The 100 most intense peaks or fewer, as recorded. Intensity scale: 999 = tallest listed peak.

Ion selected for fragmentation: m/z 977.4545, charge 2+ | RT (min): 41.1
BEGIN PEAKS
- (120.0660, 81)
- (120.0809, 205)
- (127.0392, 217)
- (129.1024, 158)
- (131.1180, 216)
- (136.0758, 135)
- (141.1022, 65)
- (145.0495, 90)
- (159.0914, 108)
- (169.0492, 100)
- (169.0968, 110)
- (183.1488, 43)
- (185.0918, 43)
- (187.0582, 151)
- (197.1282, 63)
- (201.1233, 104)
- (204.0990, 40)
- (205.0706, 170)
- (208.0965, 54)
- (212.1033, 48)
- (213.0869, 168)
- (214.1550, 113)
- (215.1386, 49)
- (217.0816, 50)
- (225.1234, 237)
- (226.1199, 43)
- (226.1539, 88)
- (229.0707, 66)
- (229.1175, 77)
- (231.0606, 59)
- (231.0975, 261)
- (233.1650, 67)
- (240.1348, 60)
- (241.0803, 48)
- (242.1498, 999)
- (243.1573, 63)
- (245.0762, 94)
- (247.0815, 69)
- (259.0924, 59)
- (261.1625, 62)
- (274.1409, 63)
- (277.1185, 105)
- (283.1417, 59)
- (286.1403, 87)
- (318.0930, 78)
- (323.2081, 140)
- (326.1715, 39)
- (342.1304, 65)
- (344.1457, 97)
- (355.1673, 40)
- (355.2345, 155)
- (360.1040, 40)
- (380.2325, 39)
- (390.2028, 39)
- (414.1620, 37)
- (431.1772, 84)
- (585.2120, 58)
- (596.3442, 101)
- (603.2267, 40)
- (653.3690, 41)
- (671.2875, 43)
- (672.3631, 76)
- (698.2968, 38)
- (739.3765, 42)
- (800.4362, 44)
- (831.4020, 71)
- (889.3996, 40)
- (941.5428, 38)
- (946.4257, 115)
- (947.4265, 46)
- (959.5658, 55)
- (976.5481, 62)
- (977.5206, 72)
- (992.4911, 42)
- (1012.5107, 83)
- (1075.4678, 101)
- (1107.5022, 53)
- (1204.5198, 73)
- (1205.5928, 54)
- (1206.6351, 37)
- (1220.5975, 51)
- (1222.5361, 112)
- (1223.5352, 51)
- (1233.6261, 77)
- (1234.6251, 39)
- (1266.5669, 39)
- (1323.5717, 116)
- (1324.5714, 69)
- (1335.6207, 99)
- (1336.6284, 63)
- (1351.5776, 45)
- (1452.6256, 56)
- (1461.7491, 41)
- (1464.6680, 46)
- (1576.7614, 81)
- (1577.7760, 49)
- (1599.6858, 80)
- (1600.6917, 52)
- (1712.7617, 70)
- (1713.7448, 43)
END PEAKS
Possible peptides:
  IQIFEGPRYELDDEET (99%)
Elemental formula: C86H128N20O32
Calculated mass: 1952.9004 Da
Intensity explained: 36%
Observed mass: 1952.894 Da
Assignments:
y1 120.0660
immonium F 120.0809
immonium Y 136.0758
a2 214.1550
b2-NH3 225.1234
y2-H2O 231.0975
b2 242.1498
LDD internal 344.1457
b3 355.2345
DDE internal 360.1040
IFE internal 390.2028
b10 1233.6261
b10 M+1 1234.6251
y10 1266.5669
y11 1323.5717
y11 M+1 1324.5714
y12 1452.6256
b12 1461.7491
b13 1576.7614
b13 M+1 1577.7760
y13 1599.6858
y13 M+1 1600.6917
y14 1712.7617

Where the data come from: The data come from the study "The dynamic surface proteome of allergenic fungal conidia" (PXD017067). The sample: organism: Alternaria alternata; material: resting conidia. Digest: trypsin. MS/MS acquired on Q Exactive.